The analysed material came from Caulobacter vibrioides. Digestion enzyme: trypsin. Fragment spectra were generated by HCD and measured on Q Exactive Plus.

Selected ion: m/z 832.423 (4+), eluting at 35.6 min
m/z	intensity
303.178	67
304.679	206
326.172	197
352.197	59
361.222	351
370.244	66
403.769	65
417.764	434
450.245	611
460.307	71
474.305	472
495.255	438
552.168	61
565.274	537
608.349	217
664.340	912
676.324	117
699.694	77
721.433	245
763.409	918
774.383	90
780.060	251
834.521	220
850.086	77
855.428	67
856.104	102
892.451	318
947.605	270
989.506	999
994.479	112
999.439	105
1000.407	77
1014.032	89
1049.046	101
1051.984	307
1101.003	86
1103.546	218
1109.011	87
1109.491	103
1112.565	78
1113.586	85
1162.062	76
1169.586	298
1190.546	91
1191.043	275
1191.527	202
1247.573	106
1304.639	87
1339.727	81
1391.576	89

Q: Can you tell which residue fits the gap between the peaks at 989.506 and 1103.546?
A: Gap: 114.040 | Match: asparagine (N) | Residue mass: 114.043

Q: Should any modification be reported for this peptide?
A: Reportable modification: yes; deamidation on N11.

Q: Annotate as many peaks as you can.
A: 303.178 y3; 304.679 b5^2+; 326.172 internal-PEV; 352.197 internal-LTH; 361.222 b6^2+; 370.244 b3; 417.764 b7^2+; 450.245 y4; 474.305 b8^2+; 495.255 y9^2+; 565.274 y5; 608.349 b5; 664.340 y6; 721.433 b6; 763.409 y7; 780.060 b20^3+; 834.521 b7; 855.428 b22^3+; 892.451 y8; 947.605 b8; 989.506 y9; 994.479 y18^2+; 1051.984 y19^2+; 1103.546 y10; 1109.011 y20^2+; 1112.565 b19^2+; 1169.586 b20^2+; 1190.546 y21^2+; 1339.727 b11

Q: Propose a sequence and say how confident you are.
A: KQLTHLLIYNN(deam)GEHPHQAQNPEVVDFAGR (90%)

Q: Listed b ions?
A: b3, b5, b6, b7, b8, b11, b19, b20 and b22.